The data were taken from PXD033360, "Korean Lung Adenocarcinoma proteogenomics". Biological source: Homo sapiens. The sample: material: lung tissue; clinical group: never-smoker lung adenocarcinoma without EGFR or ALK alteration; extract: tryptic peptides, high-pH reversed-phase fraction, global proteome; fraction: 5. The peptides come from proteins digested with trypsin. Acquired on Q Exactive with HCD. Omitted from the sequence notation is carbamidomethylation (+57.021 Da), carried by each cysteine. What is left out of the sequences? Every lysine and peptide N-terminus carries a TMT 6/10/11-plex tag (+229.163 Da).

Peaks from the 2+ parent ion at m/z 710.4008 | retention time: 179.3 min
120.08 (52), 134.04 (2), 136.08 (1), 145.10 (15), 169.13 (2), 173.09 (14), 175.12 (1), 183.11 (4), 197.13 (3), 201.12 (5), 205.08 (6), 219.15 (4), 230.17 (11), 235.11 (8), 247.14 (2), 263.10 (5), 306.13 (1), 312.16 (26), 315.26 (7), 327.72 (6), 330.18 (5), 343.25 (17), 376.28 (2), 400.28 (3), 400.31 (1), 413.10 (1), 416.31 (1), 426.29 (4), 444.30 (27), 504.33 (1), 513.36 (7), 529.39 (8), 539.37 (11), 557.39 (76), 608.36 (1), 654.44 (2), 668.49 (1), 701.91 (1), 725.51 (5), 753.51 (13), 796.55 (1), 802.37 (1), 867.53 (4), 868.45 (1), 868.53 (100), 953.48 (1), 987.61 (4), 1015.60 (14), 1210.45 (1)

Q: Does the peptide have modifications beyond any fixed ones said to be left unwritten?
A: No modification to report.

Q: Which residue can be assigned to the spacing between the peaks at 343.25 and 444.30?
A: It works out to 101.05, which fits threonine (T) (residue mass 101.05).

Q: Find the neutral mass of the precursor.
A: Take the m/z, subtract 1.00728, multiply what remains by 2, and you get 1418.787 Da.

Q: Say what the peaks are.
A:
120.08  imm F
134.04  y1
145.10  internal TA-CO
169.13  internal PV-CO
173.09  internal TA
183.11  internal VT-H2O
197.13  internal PV
201.12  internal VT
205.08  y2
219.15  internal FV-CO
230.17  tag ion
235.11  internal DF-CO
247.14  internal FV
263.10  internal DF
306.13  y3
312.16  internal PVD
315.26  a1
343.25  b1
416.31  a2
426.29  b2-H2O
444.30  b2
529.39  a3
539.37  b3-H2O
557.39  b3
654.44  b4
725.51  a5
753.51  b5
868.53  b6
987.61  a7
1015.60  b7

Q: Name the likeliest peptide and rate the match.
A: ITLPVDFVTAD
Chance of being right: 99%
Runners-up: none

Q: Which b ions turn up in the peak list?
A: b1, b2, b3, b4, b5, b6 and b7.

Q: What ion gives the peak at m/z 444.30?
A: You are looking at b2 at m/z 444.30, which corresponds to the first 2 residues (IT), charge 1+.

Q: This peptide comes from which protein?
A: Phosphoglycerate kinase 1 (PGK1, P00558), residues 280 to 290.